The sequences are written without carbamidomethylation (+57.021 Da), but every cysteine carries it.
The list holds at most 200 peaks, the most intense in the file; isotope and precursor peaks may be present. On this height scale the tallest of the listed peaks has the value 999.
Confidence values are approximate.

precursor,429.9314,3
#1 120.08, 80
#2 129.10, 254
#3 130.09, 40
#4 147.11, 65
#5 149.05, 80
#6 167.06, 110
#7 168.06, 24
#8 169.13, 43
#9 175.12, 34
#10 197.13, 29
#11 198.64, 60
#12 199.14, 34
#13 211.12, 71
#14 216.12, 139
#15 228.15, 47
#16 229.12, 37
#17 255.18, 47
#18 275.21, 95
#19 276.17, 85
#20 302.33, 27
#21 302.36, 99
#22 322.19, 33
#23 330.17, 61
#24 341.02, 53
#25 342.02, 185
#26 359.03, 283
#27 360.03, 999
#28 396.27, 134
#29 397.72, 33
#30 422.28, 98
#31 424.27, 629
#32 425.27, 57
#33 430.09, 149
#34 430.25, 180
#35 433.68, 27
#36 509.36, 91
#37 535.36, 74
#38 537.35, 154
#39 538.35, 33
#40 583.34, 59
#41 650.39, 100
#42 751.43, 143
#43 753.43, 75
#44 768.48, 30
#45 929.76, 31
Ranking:
1) ARPVITDLFKK (99%)
PTMs: none
Elemental formula: C60H102N16O15
Mass error: +1.0 ppm
Explained intensity: 44%
Source protein: Rotenone-insensitive NADH-ubiquinone oxidoreductase, mitochondrial (NDI1, P32340)
Protein positions: 343-353
Organism: Saccharomyces cerevisiae
Precursor neutral mass: 1286.772 Da
Peak identities:
424.27 b4
129.10 y1-18
537.35 b5
751.43 y6
396.27 a4
650.39 y5
422.28 y3
275.21 y2
509.36 a5
120.08 F immonium
753.43 b7
535.36 y4
211.12 b2-17
147.11 y1
330.17 ITD internal
425.27 b4 isotope
228.15 b2
130.09 y1-17

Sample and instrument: The sample under study is from Saccharomyces cerevisiae. Experimental condition: material: isolated mitochondria; extract: digitonin-solubilised protein complexes, blue native gel slice; fraction: gel slice 113. Digestion was done with trypsin. Instrument | Orbitrap Exploris 480.